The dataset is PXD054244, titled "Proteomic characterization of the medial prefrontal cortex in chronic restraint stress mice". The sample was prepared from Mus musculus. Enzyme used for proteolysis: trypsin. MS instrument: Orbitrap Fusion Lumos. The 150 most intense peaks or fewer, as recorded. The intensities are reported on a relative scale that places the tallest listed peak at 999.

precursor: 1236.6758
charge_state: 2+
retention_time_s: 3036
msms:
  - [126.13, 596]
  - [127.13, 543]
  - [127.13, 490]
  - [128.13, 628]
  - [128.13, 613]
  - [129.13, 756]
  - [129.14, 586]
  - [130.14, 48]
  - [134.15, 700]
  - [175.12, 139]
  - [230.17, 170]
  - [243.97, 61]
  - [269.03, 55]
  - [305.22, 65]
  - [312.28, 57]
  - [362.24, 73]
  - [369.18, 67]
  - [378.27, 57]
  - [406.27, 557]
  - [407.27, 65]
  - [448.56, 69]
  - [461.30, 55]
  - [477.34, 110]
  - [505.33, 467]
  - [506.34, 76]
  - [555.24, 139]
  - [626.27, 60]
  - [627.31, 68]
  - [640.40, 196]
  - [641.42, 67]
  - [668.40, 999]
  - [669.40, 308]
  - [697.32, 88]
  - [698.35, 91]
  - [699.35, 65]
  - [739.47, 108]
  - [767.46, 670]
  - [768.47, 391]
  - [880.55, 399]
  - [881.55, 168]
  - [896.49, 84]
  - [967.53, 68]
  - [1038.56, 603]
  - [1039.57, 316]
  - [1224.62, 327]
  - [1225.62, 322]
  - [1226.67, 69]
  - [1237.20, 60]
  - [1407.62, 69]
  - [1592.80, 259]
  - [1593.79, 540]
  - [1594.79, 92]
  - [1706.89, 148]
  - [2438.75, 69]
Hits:
  [+304.2071]-TVYVLPVGDADAAVVATTSYR [confident]
Modifications: a TMTpro tag on the N-terminus | Elemental formula: C105[13C]7H179N25[15N]2O35 | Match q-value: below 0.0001 | Organism: Mus musculus | Precursor neutral mass: 2471.337 Da | Order not fixed by the main ion series: P6-D9, A10-D11, T17-Y20
Assigned peaks: 126.13 -> reporter ion | 127.13 -> reporter ion | 127.13 -> reporter ion | 128.13 -> reporter ion | 128.13 -> reporter ion | 129.13 -> reporter ion | 129.14 -> reporter ion | 130.14 -> reporter ion | 134.15 -> reporter ion | 175.12 -> y1 | 305.22 -> intact tag | 378.27 -> a1 | 406.27 -> b1 | 407.27 -> b1 isotope | 477.34 -> a2 | 505.33 -> b2 | 506.34 -> b2 isotope | 555.24 -> int. PVGDAD | 627.31 -> y5 | 640.40 -> a3 | 668.40 -> b3 | 669.40 -> b3 isotope | 698.35 -> y6 | 739.47 -> a4 | 767.46 -> b4 | 768.47 -> b4 isotope | 880.55 -> b5 | 896.49 -> y8 | 967.53 -> y9 | 1038.56 -> y10 | 1039.57 -> y10 isotope | 1224.62 -> y12 | 1225.62 -> y12 isotope | 1592.80 -> y16